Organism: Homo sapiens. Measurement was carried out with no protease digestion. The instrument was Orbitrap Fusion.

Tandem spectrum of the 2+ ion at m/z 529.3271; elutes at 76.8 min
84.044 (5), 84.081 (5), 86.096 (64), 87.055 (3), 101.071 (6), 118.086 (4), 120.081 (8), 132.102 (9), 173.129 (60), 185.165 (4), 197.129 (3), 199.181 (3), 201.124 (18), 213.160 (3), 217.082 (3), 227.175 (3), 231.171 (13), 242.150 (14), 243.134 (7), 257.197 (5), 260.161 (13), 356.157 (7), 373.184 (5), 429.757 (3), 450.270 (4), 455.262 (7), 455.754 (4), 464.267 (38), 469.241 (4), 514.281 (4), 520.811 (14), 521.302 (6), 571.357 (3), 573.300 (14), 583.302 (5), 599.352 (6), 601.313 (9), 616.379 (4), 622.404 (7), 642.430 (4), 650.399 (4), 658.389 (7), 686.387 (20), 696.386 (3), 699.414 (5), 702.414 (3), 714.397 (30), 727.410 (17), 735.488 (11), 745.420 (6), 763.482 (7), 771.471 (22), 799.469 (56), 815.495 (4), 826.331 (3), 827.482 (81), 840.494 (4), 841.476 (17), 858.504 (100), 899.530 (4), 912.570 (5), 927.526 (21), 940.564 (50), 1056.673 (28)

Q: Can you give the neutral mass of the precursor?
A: A neutral mass of 1056.640 Da follows from (m/z − 1.00728) × 2.

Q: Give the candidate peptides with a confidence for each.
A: RLPM(ox)SIIIV
Reliability: almost certain

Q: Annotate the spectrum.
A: 86.096 (Imm-L/I), 118.086 (y1+), 213.160 (y2-H2O+), 231.171 (y2+), 514.281 (b4+), 520.811 (parent-NH3++), 583.302 (b5-H2O+), 601.313 (b5+), 650.399 (b6-CH4SO+), 696.386 (b6-H2O+), 714.397 (b6+), 763.482 (b7-CH4SO+), 827.482 (b7+), 912.570 (a8+), 940.564 (b8+)

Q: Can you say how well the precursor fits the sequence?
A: +2.9 ppm, based on a calculated m/z of 529.3255.

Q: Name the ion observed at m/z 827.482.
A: m/z 827.482 is identified as b7+, representing the first 7 residues (RLPMSII), charge 1+.

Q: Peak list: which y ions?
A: y1 and y2.

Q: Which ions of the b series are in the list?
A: b4, b5, b6, b7 and b8.